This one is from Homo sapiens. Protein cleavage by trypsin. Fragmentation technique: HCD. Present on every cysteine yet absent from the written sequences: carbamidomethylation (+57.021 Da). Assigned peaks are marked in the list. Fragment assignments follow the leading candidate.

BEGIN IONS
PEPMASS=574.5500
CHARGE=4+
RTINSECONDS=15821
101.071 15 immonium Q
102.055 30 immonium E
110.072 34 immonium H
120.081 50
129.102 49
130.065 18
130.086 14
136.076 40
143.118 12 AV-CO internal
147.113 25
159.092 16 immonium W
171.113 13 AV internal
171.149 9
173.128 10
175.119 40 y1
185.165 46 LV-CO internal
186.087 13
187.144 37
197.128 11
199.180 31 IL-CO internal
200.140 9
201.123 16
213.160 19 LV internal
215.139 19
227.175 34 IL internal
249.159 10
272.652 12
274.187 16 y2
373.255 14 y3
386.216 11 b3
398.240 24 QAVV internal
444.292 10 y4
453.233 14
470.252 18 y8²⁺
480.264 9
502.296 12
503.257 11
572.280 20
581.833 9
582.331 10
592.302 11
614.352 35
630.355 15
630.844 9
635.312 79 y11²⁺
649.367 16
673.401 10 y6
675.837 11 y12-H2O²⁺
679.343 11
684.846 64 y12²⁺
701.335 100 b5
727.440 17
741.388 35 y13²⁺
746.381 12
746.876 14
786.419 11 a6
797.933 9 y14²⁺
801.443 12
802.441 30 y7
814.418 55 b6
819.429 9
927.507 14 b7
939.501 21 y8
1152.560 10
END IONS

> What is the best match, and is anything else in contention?
RQTWEILVSNEHETQAVVR 99%

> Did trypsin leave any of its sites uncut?
1 found, after R1.

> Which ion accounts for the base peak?
m/z 701.335 is due to b5, that is, the first 5 residues (RQTWE), charge 1+.

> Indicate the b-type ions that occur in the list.
b3, b5, b6 and b7.

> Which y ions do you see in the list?
y1, y2, y3, y4, y6, y7, y8, y11, y12, y13 and y14.